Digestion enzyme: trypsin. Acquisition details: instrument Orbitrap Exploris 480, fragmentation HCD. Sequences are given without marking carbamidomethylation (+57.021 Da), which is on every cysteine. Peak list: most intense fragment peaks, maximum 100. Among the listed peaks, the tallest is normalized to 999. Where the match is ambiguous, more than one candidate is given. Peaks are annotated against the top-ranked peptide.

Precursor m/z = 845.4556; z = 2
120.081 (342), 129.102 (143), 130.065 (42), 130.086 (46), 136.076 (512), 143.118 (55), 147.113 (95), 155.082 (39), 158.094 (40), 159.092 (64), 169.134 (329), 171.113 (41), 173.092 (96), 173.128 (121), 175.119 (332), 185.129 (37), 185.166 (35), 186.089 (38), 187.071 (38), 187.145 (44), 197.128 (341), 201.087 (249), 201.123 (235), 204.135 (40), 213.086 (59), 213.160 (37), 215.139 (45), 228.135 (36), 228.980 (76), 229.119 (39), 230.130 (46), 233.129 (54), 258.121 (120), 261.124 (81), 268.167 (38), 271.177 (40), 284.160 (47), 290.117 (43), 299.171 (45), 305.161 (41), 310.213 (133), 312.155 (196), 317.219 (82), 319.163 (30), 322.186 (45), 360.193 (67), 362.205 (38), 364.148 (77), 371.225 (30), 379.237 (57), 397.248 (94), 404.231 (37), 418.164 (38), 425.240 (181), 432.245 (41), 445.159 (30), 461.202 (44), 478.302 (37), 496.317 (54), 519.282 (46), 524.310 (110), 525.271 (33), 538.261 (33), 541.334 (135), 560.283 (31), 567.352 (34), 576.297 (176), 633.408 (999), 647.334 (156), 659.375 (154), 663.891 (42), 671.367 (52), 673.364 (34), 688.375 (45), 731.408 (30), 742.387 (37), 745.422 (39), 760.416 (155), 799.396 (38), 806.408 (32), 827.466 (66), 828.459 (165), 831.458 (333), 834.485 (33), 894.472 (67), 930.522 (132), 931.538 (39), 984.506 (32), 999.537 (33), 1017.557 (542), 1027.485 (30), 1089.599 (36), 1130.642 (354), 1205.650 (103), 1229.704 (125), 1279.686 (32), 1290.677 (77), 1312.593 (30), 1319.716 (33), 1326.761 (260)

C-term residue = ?
Lysine (K).

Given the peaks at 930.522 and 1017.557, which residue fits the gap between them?
The gap comes to 87.035. The residue that fits is serine (S), residue mass 87.032.

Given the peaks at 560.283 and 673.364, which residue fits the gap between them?
Gap of 113.081 observed, consistent with residue mass 113.084 for leucine or isoleucine (L/I).

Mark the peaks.
y1 +K	147.113
y3 +GL	317.219
y4 +D	432.245
y5 +S	519.282
y6 +G	576.297
y7 +A	647.334
y8 +L	760.416
y9 +A	831.458
y10 +V	930.522
y11 +S	1017.557
y12 +I	1130.642
y13 +V	1229.704
y14 +P	1326.761
y14(2+)	663.891
y15(2+) +Y	745.422
b2 +AE	201.087
b3 +Y	364.148
b4 +P	461.202
b5 +V	560.283
b6 +I	673.364
y1-H2O	129.102
y1-NH3	130.086
y11-H2O	999.537
b7-H2O	742.387
a2	173.092
internal PVI	310.213
internal YPV	360.193
internal PVISVA	567.352
Y immonium	136.076

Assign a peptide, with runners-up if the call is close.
{"AEYPVISVALAGSDGLK": "99%"}

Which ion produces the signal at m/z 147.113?
The ion observed at m/z 147.113 is y1. It represents the last residue (K), charge 1+.

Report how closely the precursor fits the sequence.
Error -1.1 ppm vs. calculated m/z 845.4565.

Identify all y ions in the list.
y1, y3, y4, y5, y6, y7, y8, y9, y10, y11, y12, y13, y14 and y15.

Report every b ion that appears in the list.
b2, b3, b4, b5 and b6.